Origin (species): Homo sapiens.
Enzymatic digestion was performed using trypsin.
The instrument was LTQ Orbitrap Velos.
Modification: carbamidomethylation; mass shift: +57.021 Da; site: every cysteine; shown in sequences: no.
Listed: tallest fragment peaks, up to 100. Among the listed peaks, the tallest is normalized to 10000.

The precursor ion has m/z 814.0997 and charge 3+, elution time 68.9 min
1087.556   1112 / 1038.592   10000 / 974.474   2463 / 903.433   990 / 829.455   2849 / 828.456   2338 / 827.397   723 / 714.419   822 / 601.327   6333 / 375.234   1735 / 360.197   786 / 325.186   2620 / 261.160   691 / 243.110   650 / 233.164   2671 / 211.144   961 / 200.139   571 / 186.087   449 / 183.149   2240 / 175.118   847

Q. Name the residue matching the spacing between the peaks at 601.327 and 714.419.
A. The step is 113.092; leucine or isoleucine (L/I) has residue mass 113.084 and matches it.

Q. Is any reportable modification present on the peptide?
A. No, none to report.

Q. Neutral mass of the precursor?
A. That works out to 2439.277 Da: (m/z − 1.00728) × 3.

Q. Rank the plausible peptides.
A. FLYLDHNALESVPLNLPESLR [99%]

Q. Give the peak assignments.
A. 175.118 [y1], 375.234 [y3], 601.327 [y5], 714.419 [y6], 828.456 [y7], 1038.592 [y9], 261.160 [b2], 903.433 [b7], 974.474 [b8], 1087.556 [b9], 233.164 [a2], 183.149 [PL-CO internal], 186.087 [NA internal], 211.144 [PL internal], 325.186 [PLN internal]

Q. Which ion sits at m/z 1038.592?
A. The ion y9 accounts for m/z 1038.592: the last 9 residues (PLNLPESLR), charge 1+.

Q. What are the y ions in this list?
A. y1, y3, y5, y6, y7 and y9.

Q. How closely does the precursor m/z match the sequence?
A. Theoretical m/z 814.1005; mass error -1.0 ppm.